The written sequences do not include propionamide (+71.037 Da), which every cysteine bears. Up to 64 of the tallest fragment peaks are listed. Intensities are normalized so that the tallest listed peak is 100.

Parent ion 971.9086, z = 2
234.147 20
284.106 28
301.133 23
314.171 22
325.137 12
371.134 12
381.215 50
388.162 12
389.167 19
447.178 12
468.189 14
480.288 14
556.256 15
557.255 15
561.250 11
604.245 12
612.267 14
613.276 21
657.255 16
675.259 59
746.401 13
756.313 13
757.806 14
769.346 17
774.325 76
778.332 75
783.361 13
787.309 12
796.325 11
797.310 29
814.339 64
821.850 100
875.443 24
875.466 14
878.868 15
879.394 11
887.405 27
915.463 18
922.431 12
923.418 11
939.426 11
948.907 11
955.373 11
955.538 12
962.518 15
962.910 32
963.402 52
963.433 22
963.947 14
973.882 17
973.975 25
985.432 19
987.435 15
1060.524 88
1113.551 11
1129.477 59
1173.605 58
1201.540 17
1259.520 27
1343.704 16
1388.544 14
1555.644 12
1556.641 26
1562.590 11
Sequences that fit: {"WNSPAEEGSSDCEVFSK": "very high"}
Formula: C82H119N21O32S
Mass error: -1.2 ppm
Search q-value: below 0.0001
Protein match: Heat shock 70 kDa protein 4 (HSPA4, P34932)
Protein's organism: Homo sapiens
Order not fixed by the main ion series: P4-A5, G8-S9, S10-D11, C12-E13, S16-K17
Annotated peaks: 234.147 = y(2); 381.215 = y(3); 480.288 = y(4); 783.361 = y(6); 985.432 = y(8); 1129.477 = y(10); 1555.644 = y(14); 778.332 = y(14)++; 821.850 = y(15)++; 878.868 = y(16)++; 301.133 = b(2); 388.162 = b(3); 556.256 = b(5); 814.339 = b(7); 1562.590 = b(14); 284.106 = b(2)-NH3; 371.134 = b(3)-NH3; 468.189 = b(4)-NH3; 796.325 = b(7)-H2O; 797.310 = b(7)-NH3; 962.910 = precursor-H2O++; 963.402 = precursor-NH3++

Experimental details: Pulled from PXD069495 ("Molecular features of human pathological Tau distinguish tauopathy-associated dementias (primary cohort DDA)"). organism=Homo sapiens. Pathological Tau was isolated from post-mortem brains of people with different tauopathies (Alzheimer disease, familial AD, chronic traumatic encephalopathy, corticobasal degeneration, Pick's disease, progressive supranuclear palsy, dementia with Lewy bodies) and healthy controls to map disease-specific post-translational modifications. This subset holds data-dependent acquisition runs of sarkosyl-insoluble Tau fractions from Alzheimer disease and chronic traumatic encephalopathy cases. Sample conditions: material: cerebral cortex; clinical group: chronic traumatic encephalopathy; extract: sarkosyl-insoluble fraction. Digest: trypsin. Measurements were performed with timsTOF Pro as the instrument.